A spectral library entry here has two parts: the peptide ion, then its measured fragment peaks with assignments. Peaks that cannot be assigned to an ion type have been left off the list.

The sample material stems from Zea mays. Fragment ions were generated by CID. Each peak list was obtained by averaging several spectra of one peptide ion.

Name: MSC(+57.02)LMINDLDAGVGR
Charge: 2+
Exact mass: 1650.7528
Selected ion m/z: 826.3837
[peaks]
379.102 <14> "b3"
388.222 <18> "y4"
459.261 <21> "y5"
492.189 <22> "b4"
574.285 <21> "y6"
605.209 <5> "b5-H2O"
623.229 <43> "b5"
687.368 <18> "y7"
717.336 <10> "y13^2+"
736.302 <22> "b6"
802.397 <37> "y8"
817.870 <30> "parent-NH3^2+"
916.435 <100> "y9"
1029.522 <82> "y10"
1160.562 <32> "y11"
END
Conf.: 99%

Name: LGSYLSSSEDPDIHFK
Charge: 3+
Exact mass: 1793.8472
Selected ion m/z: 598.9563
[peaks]
378.700 <21> "y6^2+"
393.207 <9> "a4"
421.201 <17> "b4"
431.233 <20> "y3"
463.226 <16> "int PDIH"
534.285 <12> "b5"
544.316 <20> "y4"
587.764 <19> "y10^2+"
631.274 <27> "y11^2+"
659.344 <14> "y5"
687.816 <23> "y12^2+"
690.336 <10> "b7-H2O"
756.394 <100> "y6"
812.865 <8> "y14^2+"
841.375 <14> "y15^2+"
841.877 <17> "y15^2+ iso1"
871.422 <42> "y7"
906.400 <11> "b9-H2O"
1000.459 <24> "y8"
1087.492 <18> "y9"
1174.522 <22> "y10"
1261.555 <15> "y11"
1262.552 <18> "y11 iso1"
END
Conf.: 99%

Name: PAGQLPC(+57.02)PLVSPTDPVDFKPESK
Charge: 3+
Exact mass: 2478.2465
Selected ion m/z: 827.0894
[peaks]
354.172 <24> "b4"
439.265 <27> "a5"
450.225 <24> "b5-NH3"
460.228 <23> "y4"
467.255 <89> "b5"
470.232 <9> "int C(+57.02)PLV"
523.769 <21> "y9^2+"
680.333 <100> "y12^2+"
723.849 <31> "y13^2+"
724.333 <89> "b7"
725.346 <40> "b7 iso1"
735.399 <23> "y6"
850.427 <17> "y7"
934.471 <50> "b9"
949.494 <17> "y8"
1006.990 <72> "y18^2+"
1033.541 <39> "b10"
1046.534 <53> "y9"
1120.567 <35> "b11"
1359.667 <16> "y12"
END
Conf.: 99%

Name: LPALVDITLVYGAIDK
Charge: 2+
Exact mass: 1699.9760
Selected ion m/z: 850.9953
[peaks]
282.179 <44> "b3"
381.247 <98> "int PALV"
395.268 <32> "b4"
466.330 <39> "a5"
494.332 <38> "b5"
503.268 <45> "y5"
609.353 <80> "b6"
666.337 <56> "y6"
765.405 <89> "y7"
794.437 <61> "y15^2+"
794.947 <69> "y15^2+ iso1"
878.484 <62> "y8"
979.533 <100> "y9"
1092.603 <21> "y10"
1207.647 <60> "y11"
1306.704 <27> "y12"
END
Conf.: 99%

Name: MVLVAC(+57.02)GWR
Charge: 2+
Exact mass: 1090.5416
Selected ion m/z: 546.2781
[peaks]
203.118 <8> "a2"
231.112 <12> "b2"
325.141 <2> "y5^2+"
344.194 <7> "b3"
361.192 <2> "y2"
418.211 <9> "y3"
443.264 <2> "b4"
444.221 <1> "int LVAC(+57.02)"
561.215 <3> "y4-NH3"
578.242 <20> "y4"
632.252 <2> "y5-NH3"
649.278 <80> "y5"
748.344 <68> "y6"
844.408 <2> "y7-NH3"
861.428 <100> "y7"
960.495 <16> "y8"
END
Conf.: 99%